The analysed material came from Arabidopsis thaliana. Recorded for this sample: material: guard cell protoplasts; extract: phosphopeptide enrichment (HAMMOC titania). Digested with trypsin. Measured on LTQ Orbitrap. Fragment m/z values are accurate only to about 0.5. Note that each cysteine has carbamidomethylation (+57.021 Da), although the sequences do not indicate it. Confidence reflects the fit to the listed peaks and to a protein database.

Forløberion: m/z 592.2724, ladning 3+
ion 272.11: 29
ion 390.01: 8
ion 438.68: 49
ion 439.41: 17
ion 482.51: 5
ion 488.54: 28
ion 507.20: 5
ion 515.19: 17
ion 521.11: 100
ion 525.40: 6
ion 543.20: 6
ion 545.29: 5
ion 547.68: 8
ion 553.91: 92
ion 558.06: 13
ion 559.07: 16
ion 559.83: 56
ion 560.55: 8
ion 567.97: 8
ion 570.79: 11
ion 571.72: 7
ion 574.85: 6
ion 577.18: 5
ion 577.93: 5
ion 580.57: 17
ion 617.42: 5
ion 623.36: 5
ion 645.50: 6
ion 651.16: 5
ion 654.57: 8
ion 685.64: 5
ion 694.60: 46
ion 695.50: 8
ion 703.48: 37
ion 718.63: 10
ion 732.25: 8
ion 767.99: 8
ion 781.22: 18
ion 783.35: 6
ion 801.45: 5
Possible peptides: {"ITPHSVPS(ph)PRPSS(ph)PR": 0.40, "IT(ph)PHSVPSPRPSS(ph)PR": 0.40, "ITPHS(ph)VPSPRPSS(ph)PR": 0.10}
Localization is not certain.
Ions assigned (best match): 272.11 [y2]; 438.68 [y7++]; 488.54 [y12+++ or y13-H3PO4+++]; 521.11 [y13+++]; 559.83 [prec-H3PO4+++]; 570.79 [y9++]; 623.36 [y5]; 703.48 [b13-H3PO4++]; 732.25 [b7 or y12++]; 781.22 [y13++]